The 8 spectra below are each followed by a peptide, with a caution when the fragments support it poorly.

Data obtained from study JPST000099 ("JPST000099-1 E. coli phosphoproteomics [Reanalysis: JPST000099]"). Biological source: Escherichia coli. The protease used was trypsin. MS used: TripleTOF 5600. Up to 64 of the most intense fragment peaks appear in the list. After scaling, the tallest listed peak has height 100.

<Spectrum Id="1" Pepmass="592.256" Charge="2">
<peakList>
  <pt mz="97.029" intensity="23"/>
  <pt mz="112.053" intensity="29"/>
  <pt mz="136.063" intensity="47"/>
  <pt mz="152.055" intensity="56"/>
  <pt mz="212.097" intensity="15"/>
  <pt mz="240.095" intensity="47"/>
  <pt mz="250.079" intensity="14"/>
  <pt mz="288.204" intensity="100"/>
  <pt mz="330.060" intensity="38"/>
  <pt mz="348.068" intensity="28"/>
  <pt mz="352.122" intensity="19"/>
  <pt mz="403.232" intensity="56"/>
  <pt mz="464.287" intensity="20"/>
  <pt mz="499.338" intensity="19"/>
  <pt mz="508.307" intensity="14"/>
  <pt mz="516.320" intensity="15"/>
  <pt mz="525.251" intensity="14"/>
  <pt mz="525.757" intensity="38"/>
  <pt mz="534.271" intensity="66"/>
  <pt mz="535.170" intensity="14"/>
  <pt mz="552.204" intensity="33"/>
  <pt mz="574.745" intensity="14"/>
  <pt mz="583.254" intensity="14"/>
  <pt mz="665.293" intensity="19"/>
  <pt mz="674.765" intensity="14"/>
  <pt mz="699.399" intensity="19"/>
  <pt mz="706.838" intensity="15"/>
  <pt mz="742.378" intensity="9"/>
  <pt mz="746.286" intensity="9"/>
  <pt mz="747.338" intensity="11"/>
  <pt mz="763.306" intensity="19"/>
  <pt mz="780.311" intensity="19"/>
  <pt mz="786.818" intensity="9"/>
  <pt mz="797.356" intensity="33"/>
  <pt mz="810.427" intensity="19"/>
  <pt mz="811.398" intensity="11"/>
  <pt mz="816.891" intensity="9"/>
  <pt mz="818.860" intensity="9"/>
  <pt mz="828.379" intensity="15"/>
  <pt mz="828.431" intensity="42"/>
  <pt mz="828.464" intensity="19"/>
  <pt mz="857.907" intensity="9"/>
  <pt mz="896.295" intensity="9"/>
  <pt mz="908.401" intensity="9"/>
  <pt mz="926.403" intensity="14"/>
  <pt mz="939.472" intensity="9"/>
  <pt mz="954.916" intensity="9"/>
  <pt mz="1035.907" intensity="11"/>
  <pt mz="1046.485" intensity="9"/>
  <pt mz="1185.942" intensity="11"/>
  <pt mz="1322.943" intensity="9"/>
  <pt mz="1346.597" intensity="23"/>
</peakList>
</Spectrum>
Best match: EQES(ph)NLDLR (very high, 99%)
Theoretical neutral mass: 1182.4918 Da | Backbone bonds with an ion: 5 of 8 | Organism: Escherichia coli
Assignments: 288.204: y2 | 403.232: y3 | 516.320: y4 | 797.356: y6 | 926.403: y7 | 896.295: b7 | 828.431: y7-H3PO4 | 908.401: y7-H2O | 240.095: b2-H2O | 583.254: precursor-H2O²⁺

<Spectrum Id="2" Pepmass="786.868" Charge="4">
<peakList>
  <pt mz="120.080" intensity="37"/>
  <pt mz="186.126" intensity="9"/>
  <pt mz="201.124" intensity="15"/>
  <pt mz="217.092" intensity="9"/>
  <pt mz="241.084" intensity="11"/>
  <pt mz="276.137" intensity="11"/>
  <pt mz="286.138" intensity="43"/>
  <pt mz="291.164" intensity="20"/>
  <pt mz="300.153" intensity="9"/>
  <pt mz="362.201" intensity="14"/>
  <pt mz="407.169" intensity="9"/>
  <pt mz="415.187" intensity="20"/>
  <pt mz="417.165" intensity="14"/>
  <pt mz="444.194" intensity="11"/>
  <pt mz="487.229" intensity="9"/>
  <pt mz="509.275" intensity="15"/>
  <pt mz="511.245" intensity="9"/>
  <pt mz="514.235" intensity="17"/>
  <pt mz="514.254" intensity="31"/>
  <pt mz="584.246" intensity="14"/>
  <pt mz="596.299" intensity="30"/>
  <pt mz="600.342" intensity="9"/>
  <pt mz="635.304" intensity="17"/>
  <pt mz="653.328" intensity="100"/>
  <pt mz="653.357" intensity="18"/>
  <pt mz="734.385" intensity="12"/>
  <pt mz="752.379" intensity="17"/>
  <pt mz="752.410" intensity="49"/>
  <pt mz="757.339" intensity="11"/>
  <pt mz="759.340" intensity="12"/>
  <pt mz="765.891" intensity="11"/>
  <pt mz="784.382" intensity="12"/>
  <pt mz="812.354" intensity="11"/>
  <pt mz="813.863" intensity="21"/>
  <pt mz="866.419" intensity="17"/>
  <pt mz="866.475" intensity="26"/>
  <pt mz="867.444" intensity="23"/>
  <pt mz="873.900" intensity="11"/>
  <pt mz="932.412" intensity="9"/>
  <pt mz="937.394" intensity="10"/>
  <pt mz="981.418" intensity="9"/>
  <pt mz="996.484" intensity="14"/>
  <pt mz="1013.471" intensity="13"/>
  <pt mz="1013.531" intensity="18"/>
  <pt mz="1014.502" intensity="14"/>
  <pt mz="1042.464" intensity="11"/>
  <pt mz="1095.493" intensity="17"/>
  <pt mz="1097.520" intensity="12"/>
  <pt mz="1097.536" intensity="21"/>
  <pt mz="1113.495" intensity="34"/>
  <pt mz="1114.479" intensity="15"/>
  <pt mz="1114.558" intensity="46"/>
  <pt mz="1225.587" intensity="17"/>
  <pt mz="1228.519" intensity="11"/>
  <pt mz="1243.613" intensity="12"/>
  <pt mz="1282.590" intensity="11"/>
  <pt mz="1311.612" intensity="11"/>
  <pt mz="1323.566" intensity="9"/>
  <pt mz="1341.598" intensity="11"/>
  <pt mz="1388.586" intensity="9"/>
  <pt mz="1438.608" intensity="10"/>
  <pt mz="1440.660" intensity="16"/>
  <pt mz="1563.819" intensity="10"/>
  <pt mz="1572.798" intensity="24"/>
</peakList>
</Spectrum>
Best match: VADLDPSFHDLTEADFQETFNVGSFASGK (high, 90%)
Theoretical neutral mass: 3143.4360 Da | Backbone bonds with an ion: 14 of 28 | Organism: Escherichia coli
Assignments: 291.164: y3 | 362.201: y4 | 509.275: y5 | 596.299: y6 | 653.328: y7 | 752.379: y8 | 866.419: y9 | 1114.558: y11 | 1243.613: y12 | 286.138: b3 | 514.254: b5 | 1311.612: b12 | 1440.660: b13 | 813.863: b15²⁺ | 635.304: y7-H2O | 734.385: y8-H2O | 996.484: y10-NH3 | 1097.520: y11-NH3 | 1225.587: y12-H2O | 300.153: ADL internal | 584.246: PSFHD internal | 120.080: F immonium

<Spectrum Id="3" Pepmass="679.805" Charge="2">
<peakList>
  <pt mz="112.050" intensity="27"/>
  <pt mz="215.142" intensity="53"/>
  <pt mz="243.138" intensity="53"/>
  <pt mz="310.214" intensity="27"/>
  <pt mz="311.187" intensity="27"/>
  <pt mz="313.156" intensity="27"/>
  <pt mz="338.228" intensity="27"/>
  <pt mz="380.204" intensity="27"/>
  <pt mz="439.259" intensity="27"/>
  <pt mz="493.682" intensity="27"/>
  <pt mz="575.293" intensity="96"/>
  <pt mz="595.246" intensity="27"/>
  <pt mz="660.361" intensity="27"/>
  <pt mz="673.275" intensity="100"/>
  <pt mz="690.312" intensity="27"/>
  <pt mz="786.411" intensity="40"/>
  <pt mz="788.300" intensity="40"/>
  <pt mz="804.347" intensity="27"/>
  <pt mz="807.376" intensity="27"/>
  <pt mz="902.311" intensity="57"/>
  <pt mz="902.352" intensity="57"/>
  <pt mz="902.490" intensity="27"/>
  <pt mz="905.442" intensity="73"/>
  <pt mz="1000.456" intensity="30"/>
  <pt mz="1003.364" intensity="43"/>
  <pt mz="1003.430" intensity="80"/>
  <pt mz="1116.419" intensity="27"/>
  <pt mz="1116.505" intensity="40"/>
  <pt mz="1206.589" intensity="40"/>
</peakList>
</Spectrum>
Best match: ELLTNDPFSS(ph)R (low, 55%) or ELLTNDPFS(ph)SR (very low, 35%)
These differ only in where the modification sits.
Organism: Escherichia coli
Assignments (first sequence): 673.275: y5 | 788.300: y6 | 902.352: y7 | 243.138: b2 | 575.293: y5-H3PO4 | 690.312: y6-H3PO4 | 493.682: y8-NH3²⁺ | 439.259: b4-H2O | 1000.456: b9-NH3 | 215.142: a2

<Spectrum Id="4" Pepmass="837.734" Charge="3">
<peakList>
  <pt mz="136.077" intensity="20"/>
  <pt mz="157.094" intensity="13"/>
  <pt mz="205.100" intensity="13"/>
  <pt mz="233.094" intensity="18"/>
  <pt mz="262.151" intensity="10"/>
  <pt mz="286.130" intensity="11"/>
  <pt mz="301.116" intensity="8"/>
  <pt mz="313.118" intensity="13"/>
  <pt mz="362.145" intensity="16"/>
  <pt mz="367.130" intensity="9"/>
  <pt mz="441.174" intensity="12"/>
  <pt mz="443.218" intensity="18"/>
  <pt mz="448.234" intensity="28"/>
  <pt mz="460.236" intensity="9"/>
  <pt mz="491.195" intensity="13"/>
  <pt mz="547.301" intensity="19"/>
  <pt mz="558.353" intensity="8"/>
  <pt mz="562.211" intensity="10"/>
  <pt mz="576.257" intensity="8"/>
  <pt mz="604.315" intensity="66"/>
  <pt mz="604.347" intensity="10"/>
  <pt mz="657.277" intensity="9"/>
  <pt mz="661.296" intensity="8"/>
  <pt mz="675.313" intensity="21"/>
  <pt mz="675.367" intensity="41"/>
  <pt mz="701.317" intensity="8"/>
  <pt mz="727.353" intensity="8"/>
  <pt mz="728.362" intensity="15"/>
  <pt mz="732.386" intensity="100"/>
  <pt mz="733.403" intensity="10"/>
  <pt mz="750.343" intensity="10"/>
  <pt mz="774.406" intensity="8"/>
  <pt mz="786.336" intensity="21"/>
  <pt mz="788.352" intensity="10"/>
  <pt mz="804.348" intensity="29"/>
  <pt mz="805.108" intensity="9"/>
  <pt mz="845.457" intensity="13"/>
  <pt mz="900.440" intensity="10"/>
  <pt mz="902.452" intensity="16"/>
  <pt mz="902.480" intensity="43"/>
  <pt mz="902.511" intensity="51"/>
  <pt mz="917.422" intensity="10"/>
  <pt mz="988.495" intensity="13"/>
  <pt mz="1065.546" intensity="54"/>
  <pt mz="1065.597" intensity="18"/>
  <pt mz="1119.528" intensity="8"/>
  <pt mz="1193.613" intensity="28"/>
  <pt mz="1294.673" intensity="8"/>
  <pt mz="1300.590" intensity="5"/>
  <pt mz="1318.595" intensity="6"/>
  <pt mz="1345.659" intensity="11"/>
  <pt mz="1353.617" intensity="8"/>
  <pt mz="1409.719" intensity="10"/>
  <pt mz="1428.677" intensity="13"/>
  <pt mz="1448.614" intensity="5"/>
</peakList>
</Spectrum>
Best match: TMEEALELANDTQYGLGAGVWSR (very high, 99%)
Theoretical neutral mass: 2510.1748 Da | Backbone bonds with an ion: 16 of 22 | Organism: Escherichia coli
Assignments: 262.151: y2 | 448.234: y3 | 547.301: y4 | 604.315: y5 | 675.367: y6 | 732.386: y7 | 845.457: y8 | 902.480: y9 | 1065.546: y10 | 1193.613: y11 | 1294.673: y12 | 233.094: b2 | 562.211: b5 | 675.313: b6 | 804.348: b7 | 917.422: b8 | 1318.595: b12 | 786.336: b7-H2O | 1300.590: b12-H2O | 205.100: a2 | 301.116: AND internal | 443.218: EEAL internal | 136.077: Y immonium

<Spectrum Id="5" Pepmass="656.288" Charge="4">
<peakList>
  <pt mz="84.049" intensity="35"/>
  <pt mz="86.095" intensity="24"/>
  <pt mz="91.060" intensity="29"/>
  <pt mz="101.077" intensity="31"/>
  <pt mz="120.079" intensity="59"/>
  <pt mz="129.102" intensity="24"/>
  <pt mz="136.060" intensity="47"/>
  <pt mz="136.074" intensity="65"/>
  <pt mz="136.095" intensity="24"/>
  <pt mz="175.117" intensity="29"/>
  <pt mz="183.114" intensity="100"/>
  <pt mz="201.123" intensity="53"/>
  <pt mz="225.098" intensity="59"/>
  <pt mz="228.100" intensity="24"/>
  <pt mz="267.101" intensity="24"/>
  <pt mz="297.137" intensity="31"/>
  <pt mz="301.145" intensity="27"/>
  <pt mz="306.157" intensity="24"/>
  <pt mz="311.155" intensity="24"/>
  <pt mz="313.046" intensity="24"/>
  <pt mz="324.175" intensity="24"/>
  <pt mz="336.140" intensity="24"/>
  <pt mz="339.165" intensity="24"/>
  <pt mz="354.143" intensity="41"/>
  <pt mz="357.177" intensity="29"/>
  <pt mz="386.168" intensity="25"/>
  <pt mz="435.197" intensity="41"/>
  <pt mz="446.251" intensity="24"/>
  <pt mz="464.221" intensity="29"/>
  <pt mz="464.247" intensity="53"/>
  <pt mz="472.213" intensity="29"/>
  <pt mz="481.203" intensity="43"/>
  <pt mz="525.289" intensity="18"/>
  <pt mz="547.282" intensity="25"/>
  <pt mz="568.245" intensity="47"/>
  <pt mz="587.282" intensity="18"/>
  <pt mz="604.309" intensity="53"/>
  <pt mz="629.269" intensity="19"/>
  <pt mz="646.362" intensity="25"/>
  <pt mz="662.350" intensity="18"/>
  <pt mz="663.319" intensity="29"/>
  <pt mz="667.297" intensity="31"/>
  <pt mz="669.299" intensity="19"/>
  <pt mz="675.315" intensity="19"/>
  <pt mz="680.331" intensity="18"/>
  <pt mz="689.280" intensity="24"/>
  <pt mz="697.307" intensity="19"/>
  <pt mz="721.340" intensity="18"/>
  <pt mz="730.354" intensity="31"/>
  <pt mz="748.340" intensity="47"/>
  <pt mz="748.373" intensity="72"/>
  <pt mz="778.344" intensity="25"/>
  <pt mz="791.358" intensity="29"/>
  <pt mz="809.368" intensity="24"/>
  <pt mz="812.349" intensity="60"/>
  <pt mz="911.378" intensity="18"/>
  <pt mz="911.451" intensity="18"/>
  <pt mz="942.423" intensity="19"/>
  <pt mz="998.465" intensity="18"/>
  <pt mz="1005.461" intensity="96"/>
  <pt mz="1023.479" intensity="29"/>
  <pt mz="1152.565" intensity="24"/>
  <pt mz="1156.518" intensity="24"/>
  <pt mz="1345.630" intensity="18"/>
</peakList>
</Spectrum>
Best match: EVQVSHEVDFMTASSYGSGM(ox)STTR (high, 85%) or anything else (very low, 15%)
Theoretical neutral mass: 2621.1374 Da | Backbone bonds with an ion: 7 of 23 | Organism: Escherichia coli
Assignments: 175.117: y1 | 464.247: y4 | 812.349: y8 | 357.177: b3 | 680.331: b6 | 809.368: b7 | 1023.479: b9 | 547.282: y5-CH4SO | 297.137: y5-H2O²⁺ | 1156.518: y12-CH4SO | 339.165: b3-H2O | 663.319: b6-NH3 | 791.358: b7-H2O | 1005.461: b9-H2O | 201.123: a2 | 481.203: HEVD internal | 120.079: F immonium | 136.074: Y immonium

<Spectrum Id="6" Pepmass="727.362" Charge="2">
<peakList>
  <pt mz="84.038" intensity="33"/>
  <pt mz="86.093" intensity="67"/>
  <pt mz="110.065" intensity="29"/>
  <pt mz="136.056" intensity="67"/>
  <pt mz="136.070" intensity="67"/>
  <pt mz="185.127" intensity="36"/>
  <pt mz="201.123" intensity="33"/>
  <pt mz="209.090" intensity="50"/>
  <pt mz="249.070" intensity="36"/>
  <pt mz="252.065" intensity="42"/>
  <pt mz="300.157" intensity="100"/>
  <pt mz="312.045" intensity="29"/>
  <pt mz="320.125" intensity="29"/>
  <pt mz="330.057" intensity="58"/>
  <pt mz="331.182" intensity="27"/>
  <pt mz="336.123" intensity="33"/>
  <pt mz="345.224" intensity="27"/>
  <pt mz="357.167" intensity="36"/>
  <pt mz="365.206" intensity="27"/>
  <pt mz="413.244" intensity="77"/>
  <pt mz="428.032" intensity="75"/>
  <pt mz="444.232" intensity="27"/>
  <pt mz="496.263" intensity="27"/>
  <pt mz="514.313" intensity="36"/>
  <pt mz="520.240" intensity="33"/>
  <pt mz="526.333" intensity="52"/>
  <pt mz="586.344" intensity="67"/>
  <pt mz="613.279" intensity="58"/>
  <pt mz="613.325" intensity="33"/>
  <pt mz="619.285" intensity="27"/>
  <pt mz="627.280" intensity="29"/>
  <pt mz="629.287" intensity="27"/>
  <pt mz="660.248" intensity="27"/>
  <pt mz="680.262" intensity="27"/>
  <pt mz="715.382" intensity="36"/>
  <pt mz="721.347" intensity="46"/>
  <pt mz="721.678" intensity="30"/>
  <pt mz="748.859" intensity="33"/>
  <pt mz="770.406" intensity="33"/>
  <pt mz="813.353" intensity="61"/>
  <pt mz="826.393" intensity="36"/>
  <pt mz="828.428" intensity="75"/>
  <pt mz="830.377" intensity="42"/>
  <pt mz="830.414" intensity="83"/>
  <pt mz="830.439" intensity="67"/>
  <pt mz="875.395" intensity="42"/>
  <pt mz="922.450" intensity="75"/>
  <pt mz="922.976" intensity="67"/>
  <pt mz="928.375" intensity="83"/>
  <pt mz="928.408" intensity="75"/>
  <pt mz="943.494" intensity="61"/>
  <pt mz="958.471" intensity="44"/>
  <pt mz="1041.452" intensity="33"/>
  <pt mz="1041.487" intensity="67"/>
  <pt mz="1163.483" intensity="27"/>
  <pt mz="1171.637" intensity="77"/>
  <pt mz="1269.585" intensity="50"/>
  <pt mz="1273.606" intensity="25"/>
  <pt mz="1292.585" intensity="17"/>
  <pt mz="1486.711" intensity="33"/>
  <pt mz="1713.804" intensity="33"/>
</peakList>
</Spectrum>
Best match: AIDLIDEAASS(ph)IR (moderate, 70%) or AIDLIDEAAS(ph)SIR (very low, 25%)
These differ only in where the modification sits.
Organism: Escherichia coli
Assignments (first sequence): 613.279: y5 | 813.353: y7 | 928.375: y8 | 1041.452: y9 | 1269.585: y11 | 185.127: b2 | 300.157: b3 | 413.244: b4 | 526.333: b5 | 770.406: b7 | 586.344: y6-H3PO4 | 715.382: y7-H3PO4 | 830.414: y8-H3PO4 | 943.494: y9-H3PO4

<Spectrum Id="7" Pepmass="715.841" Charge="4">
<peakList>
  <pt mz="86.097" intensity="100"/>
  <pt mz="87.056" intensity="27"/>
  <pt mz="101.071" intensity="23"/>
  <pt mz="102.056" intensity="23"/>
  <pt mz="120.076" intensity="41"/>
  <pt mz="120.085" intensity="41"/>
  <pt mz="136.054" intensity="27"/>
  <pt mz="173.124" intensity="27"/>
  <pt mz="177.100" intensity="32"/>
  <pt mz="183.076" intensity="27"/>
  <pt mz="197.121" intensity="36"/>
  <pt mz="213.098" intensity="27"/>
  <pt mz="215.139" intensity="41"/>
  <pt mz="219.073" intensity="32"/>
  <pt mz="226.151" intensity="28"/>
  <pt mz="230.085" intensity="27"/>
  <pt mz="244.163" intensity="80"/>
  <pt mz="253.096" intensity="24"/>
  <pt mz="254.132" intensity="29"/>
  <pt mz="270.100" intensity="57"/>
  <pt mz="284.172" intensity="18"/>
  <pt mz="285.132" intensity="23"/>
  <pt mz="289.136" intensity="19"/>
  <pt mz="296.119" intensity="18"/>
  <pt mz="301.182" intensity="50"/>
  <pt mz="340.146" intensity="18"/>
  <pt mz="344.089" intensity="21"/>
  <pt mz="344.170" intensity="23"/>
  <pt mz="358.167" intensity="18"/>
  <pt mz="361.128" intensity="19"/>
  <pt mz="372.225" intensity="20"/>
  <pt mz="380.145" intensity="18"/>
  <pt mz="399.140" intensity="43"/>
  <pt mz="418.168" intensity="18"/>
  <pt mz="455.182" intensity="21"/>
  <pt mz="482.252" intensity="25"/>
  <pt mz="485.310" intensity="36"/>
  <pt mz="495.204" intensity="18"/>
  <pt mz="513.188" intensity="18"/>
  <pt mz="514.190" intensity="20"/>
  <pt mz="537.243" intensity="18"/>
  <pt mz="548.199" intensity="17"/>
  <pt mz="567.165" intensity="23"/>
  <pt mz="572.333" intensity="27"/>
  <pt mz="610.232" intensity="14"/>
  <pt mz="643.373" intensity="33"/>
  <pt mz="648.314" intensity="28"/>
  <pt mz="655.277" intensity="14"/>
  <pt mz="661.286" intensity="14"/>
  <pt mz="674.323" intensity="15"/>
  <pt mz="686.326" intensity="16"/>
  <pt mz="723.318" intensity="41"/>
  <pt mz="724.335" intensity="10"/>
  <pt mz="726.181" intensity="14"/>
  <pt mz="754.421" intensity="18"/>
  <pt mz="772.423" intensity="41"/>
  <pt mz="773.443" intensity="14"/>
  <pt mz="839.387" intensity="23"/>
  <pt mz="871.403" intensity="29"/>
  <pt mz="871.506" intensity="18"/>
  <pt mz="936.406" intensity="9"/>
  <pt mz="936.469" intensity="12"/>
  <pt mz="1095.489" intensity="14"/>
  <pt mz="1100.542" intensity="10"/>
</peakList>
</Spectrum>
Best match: NPGDEPIFTSTLELDMNDVEASLAGPK (high, 90%)
Theoretical neutral mass: 2859.3484 Da | Backbone bonds with an ion: 11 of 26 | Organism: Escherichia coli
Assignments: 244.163: y2 | 301.182: y3 | 372.225: y4 | 485.310: y5 | 572.333: y6 | 643.373: y7 | 772.423: y8 | 1100.542: y11 | 513.188: b5 | 610.232: b6 | 723.318: b7 | 226.151: y2-H2O | 754.421: y8-H2O | 936.469: y18-H2O²⁺ | 87.056: a1 | 86.097: L/I immonium

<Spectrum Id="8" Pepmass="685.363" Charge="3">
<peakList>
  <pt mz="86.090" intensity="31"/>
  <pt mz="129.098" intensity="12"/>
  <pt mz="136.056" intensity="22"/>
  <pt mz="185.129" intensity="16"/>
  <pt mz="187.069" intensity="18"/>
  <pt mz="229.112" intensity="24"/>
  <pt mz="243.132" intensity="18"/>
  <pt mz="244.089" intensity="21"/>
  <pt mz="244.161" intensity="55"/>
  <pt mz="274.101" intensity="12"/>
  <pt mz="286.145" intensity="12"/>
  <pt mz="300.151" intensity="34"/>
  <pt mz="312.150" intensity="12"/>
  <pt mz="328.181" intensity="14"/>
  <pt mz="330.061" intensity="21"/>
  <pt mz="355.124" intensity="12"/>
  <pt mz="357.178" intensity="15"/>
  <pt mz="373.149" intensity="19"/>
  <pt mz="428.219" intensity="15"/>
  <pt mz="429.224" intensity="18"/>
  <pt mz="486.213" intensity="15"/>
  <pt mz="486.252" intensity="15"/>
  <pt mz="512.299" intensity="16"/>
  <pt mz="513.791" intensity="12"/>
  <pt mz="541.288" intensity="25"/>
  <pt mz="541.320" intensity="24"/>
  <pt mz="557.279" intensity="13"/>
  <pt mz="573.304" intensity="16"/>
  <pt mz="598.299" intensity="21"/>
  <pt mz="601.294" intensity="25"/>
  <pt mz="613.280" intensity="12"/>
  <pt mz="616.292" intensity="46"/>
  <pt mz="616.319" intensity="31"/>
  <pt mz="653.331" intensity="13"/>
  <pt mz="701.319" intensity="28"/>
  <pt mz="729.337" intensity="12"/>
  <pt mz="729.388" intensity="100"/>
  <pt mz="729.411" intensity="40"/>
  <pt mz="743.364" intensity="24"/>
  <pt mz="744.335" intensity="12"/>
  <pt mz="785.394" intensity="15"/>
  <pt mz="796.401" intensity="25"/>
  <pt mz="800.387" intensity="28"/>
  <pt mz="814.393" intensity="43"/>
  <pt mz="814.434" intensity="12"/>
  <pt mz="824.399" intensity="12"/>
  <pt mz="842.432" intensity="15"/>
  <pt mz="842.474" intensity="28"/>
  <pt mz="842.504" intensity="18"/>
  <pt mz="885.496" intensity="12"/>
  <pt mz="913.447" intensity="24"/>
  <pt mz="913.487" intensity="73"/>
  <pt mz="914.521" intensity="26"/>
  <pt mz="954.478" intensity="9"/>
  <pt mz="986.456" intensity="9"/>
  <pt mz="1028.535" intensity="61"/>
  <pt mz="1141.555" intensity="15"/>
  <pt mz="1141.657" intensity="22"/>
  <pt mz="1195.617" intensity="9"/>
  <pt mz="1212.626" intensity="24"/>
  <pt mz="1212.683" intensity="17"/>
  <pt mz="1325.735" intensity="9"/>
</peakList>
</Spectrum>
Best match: IADQISDAVLDAILEQDPK (very high, 99%)
Theoretical neutral mass: 2053.0579 Da | Backbone bonds with an ion: 13 of 18 | Organism: Escherichia coli
Assignments: 244.161: y2 | 616.292: y5 | 729.388: y6 | 842.474: y7 | 913.487: y8 | 1028.535: y9 | 185.129: b2 | 300.151: b3 | 428.219: b4 | 541.288: b5 | 743.364: b7 | 814.393: b8 | 913.447: b9 | 1141.555: b11 | 1212.626: b12 | 187.069: AD internal | 243.132: LE internal | 274.101: SDA internal | 357.178: DQI internal